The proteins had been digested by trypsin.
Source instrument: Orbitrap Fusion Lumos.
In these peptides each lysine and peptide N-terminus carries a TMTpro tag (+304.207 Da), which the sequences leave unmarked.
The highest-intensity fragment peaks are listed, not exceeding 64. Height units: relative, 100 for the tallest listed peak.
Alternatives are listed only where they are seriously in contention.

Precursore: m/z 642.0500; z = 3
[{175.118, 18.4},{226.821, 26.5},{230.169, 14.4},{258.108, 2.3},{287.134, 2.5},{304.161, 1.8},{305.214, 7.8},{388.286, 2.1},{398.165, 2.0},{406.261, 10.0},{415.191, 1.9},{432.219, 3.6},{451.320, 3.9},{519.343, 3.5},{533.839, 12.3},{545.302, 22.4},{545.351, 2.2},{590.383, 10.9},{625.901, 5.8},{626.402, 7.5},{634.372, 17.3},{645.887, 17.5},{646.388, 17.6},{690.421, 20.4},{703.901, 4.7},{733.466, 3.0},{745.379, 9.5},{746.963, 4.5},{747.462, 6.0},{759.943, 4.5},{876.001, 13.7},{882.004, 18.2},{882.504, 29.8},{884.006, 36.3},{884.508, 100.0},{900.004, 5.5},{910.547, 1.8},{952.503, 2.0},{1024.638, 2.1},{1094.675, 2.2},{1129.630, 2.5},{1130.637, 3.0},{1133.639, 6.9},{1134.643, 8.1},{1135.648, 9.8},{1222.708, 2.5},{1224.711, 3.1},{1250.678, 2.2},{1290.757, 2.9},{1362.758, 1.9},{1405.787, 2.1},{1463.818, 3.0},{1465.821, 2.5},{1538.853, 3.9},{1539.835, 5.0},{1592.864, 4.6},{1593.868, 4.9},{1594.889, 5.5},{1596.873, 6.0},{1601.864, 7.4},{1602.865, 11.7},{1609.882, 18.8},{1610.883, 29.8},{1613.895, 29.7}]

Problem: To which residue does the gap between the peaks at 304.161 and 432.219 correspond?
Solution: For a gap of 128.058, the match is glutamine (Q), with residue mass 128.059.

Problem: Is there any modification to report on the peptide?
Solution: No modification to report.

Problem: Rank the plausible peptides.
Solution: TIDKLAELQER, 0.99

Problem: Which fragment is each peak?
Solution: 175.118 y1+; 287.134 y2-NH3+; 304.161 y2+; 305.214 whole tag; 406.261 b1+; 415.191 y3-NH3+; 432.219 y3+; 519.343 b2+; 533.839 b4++; 545.302 y4+; 590.383 b5++; 625.901 b6++; 626.402 b6++ M+1; 634.372 b3+; 645.887 y8++; 646.388 y8++ M+1; 690.421 b7++; 745.379 y6+; 746.963 b8++; 747.462 b8++ M+1; 759.943 y10++; 1290.757 y8+; 1405.787 y9+

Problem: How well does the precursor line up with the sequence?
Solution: m/z calculated: 642.0502. Resulting error: -0.2 ppm.

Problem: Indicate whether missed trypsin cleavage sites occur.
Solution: missed=1; after K4.